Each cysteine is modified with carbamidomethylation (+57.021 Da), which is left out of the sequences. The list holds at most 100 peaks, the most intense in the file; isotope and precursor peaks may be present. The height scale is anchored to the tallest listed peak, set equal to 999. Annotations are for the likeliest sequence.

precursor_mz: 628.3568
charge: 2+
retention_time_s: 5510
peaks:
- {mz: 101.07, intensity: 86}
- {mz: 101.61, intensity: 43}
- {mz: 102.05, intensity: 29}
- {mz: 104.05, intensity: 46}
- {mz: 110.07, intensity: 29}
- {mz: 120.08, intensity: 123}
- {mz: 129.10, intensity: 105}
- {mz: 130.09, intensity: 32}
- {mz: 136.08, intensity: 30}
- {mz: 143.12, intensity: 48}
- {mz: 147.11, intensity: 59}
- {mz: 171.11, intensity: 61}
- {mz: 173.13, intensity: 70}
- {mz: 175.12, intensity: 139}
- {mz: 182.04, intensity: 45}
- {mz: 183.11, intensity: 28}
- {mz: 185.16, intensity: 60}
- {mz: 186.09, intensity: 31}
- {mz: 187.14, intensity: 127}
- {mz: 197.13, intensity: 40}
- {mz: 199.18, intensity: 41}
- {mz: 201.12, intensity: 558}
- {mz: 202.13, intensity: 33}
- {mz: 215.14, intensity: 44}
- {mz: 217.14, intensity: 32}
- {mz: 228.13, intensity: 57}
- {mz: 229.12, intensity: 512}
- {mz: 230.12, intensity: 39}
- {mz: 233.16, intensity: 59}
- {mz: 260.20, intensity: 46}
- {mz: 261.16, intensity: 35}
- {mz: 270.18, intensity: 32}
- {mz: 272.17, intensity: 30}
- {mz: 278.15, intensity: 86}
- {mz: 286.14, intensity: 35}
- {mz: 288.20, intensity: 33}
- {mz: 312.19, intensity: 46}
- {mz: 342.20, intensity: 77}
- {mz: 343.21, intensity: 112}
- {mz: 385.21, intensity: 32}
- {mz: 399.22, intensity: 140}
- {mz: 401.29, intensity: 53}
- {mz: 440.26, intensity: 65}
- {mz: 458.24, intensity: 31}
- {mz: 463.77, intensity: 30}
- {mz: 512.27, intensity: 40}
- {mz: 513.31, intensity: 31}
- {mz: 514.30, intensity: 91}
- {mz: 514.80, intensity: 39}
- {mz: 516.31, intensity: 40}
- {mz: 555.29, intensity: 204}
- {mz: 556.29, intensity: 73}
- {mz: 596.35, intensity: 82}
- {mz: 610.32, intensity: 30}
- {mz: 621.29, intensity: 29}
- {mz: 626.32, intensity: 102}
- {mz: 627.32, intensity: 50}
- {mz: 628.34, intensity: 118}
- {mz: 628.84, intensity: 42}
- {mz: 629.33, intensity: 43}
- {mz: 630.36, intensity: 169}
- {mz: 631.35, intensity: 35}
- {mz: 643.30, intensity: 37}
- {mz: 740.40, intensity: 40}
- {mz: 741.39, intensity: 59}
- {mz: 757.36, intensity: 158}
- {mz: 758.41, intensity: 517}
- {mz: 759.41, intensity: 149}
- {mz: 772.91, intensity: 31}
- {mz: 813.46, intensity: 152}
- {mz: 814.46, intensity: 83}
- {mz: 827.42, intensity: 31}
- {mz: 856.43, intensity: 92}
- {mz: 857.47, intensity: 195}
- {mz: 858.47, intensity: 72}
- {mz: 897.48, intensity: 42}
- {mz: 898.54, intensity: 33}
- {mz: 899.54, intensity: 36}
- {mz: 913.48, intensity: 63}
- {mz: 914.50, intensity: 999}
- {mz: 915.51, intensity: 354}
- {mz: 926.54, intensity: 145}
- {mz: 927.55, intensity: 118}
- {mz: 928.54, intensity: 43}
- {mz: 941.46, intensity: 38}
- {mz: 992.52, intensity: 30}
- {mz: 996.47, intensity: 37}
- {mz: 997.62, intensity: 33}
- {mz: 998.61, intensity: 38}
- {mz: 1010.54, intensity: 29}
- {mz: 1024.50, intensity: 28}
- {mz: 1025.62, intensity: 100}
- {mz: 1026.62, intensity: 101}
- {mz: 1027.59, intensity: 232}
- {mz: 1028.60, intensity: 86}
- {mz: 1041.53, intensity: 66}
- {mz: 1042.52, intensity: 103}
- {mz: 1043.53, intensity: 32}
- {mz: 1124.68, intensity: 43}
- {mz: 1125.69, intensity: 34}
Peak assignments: 175.12 y1, 288.20 y2, 401.29 y3, 516.31 y4, 630.36 y5, 758.41 y6, 857.47 y7, 914.50 y8, 1027.59 y9, 229.12 b2, 342.20 b3, 399.22 b4, 741.39 y6-NH3, 897.48 y8-NH3, 201.12 a2, 143.12 LG-CO internal, 171.11 LG internal, 228.13 VQ internal, 270.18 LGV internal, 101.07 immonium Q, 202.13 a2 isotope, 230.12 b2 isotope, 759.41 y6 isotope, 858.47 y7 isotope, 915.51 y8 isotope, 1028.60 y9 isotope
Top hit: DLLGVQNDLLR (99%)
Chemical formula: C54H94N16O18; Mass error: +4.7 ppm; From protein: RNA polymerase sigma factor (DWX27_02385, A0A3E4IPM0); Protein positions: 9-19; Organism: Bacteroides intestinalis; Measured neutral mass: 1254.699 Da; Order not fixed by the main ion series: D1-L2

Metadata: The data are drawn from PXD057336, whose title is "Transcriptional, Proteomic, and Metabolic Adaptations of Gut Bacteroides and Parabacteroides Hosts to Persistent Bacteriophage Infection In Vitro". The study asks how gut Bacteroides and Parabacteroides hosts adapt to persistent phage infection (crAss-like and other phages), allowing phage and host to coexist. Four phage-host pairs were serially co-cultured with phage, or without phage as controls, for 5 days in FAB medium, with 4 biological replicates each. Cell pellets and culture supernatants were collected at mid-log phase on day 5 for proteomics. The protease here was trypsin. MS instrument: Orbitrap Exploris 480 | fragmentation: HCD.